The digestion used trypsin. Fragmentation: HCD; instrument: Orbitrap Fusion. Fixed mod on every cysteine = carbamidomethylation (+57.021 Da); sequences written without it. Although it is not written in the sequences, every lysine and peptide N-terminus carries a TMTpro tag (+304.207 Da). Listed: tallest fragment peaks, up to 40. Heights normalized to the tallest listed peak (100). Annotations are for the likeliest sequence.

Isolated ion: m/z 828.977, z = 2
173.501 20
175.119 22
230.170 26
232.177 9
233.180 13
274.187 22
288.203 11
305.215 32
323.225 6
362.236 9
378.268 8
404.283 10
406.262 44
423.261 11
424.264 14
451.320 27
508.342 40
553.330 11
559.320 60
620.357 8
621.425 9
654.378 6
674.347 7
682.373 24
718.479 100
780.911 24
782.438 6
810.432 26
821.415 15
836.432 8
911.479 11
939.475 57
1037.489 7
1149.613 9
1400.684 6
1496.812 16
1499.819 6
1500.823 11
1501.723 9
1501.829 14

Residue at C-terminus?
Residue: lysine (K).

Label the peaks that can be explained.
intact tag 305.215
a1 378.268
b1 406.262
y5++ 424.264
y1 451.320
y2 508.342
b2 553.330
y3 621.425
a3 654.378
b3 682.373
y4 718.479
a4 782.438
b4 810.432
a5 911.479
b5 939.475
b7 1149.613

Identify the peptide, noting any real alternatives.
TFEQEPLGK (near certain, 99%)

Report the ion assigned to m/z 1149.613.
mz=1149.613; ion=b7; description=the first 7 residues (TFEQEPL), charge 1+

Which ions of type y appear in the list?
y1, y2, y3, y4 and y5.